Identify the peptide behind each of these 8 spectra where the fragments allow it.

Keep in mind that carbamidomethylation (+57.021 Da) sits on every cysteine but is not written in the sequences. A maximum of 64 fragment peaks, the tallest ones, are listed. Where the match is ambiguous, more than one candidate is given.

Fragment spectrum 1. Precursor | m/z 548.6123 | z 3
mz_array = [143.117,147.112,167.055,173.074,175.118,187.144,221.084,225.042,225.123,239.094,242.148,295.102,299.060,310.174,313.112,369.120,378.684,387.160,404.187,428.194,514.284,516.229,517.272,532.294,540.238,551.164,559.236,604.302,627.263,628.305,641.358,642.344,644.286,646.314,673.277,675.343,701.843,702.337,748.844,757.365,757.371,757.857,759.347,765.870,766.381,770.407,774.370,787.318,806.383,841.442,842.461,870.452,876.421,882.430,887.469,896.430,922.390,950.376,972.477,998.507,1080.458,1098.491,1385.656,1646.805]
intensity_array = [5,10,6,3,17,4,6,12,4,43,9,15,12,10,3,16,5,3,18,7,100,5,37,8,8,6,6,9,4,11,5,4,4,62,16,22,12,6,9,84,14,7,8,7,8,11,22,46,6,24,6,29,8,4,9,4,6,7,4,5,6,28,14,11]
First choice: LQEK(me)EDLQELNDR (55%) / LQEKE(me)DLQELNDR (15%) / LQE(me)KEDLQELNDR (15%)
Precursor neutral mass: 1642.815 Da
Peak identities, taking the likeliest candidate: 175.118 [y1]; 404.187 [y3]; 517.272 [y4]; 646.314 [y5]; 774.370 [y6]; 701.843 [y11²⁺]; 765.870 [y12²⁺]; 242.148 [b2]; 642.344 [b5]; 757.371 [b6]; 870.452 [b7]; 998.507 [b8]; 387.160 [y3-NH3]; 628.305 [y5-H2O]; 378.684 [y6-H2O²⁺]; 1385.656 [y11-NH3]; 757.365 [y12-NH3²⁺]; 225.123 [b2-NH3]; 842.461 [a7]; 516.229 [int. EK(me)ED]

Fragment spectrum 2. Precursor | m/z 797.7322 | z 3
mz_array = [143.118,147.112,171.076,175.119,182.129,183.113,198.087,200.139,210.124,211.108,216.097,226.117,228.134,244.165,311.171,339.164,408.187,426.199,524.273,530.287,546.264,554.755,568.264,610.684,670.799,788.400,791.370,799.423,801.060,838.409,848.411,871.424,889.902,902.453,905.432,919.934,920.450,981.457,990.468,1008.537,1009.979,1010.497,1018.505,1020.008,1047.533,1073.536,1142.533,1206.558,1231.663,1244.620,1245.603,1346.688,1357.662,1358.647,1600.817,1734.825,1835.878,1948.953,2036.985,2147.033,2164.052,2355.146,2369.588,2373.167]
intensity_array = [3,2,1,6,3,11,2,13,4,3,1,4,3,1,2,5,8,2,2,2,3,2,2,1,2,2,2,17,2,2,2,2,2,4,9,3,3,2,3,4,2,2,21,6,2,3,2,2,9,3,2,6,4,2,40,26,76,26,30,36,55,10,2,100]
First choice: QVQSLTCEVDALK(me)GTNESLER (90%)
Precursor neutral mass: 2390.175 Da
Peak identities: 175.119 [y1]; 848.411 [y7]; 905.432 [y8]; 1047.533 [y9]; 524.273 [y9²⁺]; 1231.663 [y11]; 1346.688 [y12]; 1734.825 [y15]; 1835.878 [y16]; 1948.953 [y17]; 1018.505 [y18²⁺]; 2164.052 [y19]; 228.134 [b2]; 1009.979 [y18-NH3²⁺]; 2147.033 [y19-NH3]; 210.124 [b2-H2O]; 211.108 [b2-NH3]; 339.164 [b3-NH3]; 426.199 [b4-NH3]; 871.424 [b16-NH3²⁺]; 200.139 [a2]; 198.087 [int. QS-H2O]; 216.097 [int. QS]

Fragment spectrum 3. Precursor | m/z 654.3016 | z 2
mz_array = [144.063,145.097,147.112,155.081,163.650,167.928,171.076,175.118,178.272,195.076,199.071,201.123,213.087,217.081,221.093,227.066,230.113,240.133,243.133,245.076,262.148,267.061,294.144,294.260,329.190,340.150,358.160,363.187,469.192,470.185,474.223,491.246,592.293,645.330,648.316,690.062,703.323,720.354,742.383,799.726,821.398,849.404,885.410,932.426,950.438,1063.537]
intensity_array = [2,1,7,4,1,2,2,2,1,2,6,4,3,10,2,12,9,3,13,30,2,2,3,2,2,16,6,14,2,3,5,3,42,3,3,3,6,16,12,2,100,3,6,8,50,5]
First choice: EDLETQTQSEK (99%)
Precursor neutral mass: 1306.589 Da
Specificity: one end was not made by the enzyme
Peak identities: 147.112 [y1]; 363.187 [y3]; 491.246 [y4]; 592.293 [y5]; 720.354 [y6]; 821.398 [y7]; 950.438 [y8]; 1063.537 [y9]; 245.076 [b2]; 358.160 [b3]; 474.223 [y4-NH3]; 703.323 [y6-NH3]; 932.426 [y8-H2O]; 227.066 [b2-H2O]; 340.150 [b3-H2O]; 469.192 [b4-H2O]; 217.081 [a2]; 230.113 [int. TQ]; 243.133 [int. LE]

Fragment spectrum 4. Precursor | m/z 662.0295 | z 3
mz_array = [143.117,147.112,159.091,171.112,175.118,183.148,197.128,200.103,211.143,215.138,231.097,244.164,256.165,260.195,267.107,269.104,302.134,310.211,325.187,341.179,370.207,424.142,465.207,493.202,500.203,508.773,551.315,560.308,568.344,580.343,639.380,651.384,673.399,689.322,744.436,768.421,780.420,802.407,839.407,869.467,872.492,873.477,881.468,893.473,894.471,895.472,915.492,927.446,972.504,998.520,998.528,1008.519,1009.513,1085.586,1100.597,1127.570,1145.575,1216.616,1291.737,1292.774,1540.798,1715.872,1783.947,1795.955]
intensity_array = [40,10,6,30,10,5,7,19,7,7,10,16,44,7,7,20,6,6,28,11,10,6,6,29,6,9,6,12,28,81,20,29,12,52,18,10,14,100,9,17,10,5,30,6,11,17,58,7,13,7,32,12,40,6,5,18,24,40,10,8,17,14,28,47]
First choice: VAPE(me)E(me)HPTLLTEAPLNPK (35%)
Precursor neutral mass: 1983.067 Da
Peak identities: 147.112 [y1]; 244.164 [y2]; 568.344 [y5]; 639.380 [y6]; 768.421 [y7]; 869.467 [y8]; 171.112 [b2]; 341.179 [y3-NH3]; 551.315 [y5-NH3]; 1795.955 [y16-H2O]; 143.117 [a2]

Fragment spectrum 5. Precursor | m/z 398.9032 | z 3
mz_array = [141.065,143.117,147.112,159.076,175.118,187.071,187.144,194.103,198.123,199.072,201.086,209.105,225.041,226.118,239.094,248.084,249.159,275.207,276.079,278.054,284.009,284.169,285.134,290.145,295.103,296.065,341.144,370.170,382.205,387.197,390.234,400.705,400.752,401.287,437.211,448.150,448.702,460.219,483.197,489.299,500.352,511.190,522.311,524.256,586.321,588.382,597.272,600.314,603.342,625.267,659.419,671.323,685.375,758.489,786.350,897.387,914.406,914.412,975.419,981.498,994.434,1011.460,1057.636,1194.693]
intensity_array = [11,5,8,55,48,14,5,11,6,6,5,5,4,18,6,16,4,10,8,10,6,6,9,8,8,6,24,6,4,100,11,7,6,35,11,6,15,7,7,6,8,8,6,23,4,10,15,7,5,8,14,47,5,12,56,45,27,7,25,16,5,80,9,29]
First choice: HAEVVASIK(me)AR (35%)
Precursor neutral mass: 1193.688 Da
Peak identities: 175.118 [y1]; 588.382 [y5]; 659.419 [y6]; 758.489 [y7]; 1057.636 [y10]; 209.105 [b2]; 437.211 [b4]; 1194.693 [precursor]

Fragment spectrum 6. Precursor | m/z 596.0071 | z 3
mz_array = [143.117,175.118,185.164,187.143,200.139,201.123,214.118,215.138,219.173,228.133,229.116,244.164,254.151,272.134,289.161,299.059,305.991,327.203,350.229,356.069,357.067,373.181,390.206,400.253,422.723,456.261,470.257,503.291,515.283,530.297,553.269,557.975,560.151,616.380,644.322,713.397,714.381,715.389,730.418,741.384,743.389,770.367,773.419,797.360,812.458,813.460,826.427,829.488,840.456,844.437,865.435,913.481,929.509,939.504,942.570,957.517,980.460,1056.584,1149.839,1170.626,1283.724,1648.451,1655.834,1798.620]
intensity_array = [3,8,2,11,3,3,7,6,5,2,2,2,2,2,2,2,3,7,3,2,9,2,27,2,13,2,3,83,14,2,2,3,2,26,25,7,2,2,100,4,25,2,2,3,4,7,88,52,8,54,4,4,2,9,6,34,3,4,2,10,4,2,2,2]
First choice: TK(me)GVDEVTIVNILTNR (85%)
Precursor neutral mass: 1784.999 Da
Peak identities: 175.118 [y1]; 289.161 [y2]; 390.206 [y3]; 503.291 [y4]; 616.380 [y5]; 730.418 [y6]; 829.488 [y7]; 942.570 [y8]; 244.164 [b2]; 400.253 [b4]; 515.283 [b5]; 644.322 [b6]; 743.389 [b7]; 844.437 [b8]; 422.723 [b8²⁺]; 957.517 [b9]; 1056.584 [b10]; 1170.626 [b11]; 1283.724 [b12]; 272.134 [y2-NH3]; 373.181 [y3-NH3]; 713.397 [y6-NH3]; 812.458 [y7-NH3]; 826.427 [b8-H2O]; 939.504 [b9-H2O]; 470.257 [b9-H2O²⁺]; 187.143 [int. TI-CO]; 200.139 [int. K(me)G]; 201.123 [int. VT]; 214.118 [int. VN]; 215.138 [int. TI]; 228.133 [int. NI]; 229.116 [int. EV]; 327.203 [int. IVN]

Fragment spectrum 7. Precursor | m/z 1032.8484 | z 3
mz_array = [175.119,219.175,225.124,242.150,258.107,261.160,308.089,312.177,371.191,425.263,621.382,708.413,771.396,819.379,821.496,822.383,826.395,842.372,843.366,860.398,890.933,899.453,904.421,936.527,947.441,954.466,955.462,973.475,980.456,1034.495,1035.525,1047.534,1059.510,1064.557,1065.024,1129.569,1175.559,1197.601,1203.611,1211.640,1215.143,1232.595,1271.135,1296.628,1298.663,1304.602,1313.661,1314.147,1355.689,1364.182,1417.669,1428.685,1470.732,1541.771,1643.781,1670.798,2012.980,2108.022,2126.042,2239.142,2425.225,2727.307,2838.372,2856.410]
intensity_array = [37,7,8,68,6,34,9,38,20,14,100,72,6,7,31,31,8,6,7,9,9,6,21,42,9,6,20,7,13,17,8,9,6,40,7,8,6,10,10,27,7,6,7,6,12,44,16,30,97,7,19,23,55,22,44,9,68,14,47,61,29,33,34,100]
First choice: KTHTCQVIIENVSKSTSTSEPTTGCSLK as its M+3 isotope (30%) / GEQGEVGKDGEKGDPGPPGPAGLPGSVGLQGPR (10%)
Precursor neutral mass: 3095.523 Da (M+3 peak)
Peak identities, taking the likeliest candidate: 1670.798 [y16]; 2012.980 [y19]; 2126.042 [y20]; 2239.142 [y21]; 1313.661 [y24²⁺]; 2727.307 [y25]; 1364.182 [y25²⁺]; 1417.669 [b26²⁺]; 2108.022 [y20-H2O]; 1355.689 [y25-NH3²⁺]; 1064.557 [b9-NH3]

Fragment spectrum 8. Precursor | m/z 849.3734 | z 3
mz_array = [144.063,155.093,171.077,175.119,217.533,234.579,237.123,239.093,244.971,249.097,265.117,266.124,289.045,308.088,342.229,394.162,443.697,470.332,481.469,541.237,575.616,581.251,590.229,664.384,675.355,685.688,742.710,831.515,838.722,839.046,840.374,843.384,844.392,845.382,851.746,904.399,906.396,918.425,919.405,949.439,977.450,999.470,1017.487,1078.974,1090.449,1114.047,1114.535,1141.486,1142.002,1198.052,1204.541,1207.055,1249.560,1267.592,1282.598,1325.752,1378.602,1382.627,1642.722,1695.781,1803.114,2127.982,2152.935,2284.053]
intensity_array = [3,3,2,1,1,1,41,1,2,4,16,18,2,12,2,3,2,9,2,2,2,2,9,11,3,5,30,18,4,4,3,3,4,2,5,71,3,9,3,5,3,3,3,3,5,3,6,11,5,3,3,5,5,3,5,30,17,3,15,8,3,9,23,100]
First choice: TYETTLE(me)K(me)CCAAADPHECYAK (30%)
Precursor neutral mass: 2545.098 Da
Peak identities: 541.237 [y4]; 904.399 [y7]; 1090.449 [y9]; 581.251 [y10²⁺]; 919.405 [y15²⁺]; 2152.935 [y18]; 1141.486 [y19²⁺]; 265.117 [b2]; 394.162 [b3]; 1642.722 [b14]; 443.697 [y7-H2O²⁺]; 237.123 [a2]; 843.384 [precursor-H2O³⁺]

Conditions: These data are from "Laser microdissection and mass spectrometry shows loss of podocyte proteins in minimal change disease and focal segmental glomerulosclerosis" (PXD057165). The specimen is from Homo sapiens. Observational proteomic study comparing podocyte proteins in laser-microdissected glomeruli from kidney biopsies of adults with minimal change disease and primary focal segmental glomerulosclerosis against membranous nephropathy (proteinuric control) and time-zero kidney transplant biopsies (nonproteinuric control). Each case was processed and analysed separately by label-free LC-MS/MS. Enzymatic digestion was performed using trypsin. Acquired on Q Exactive.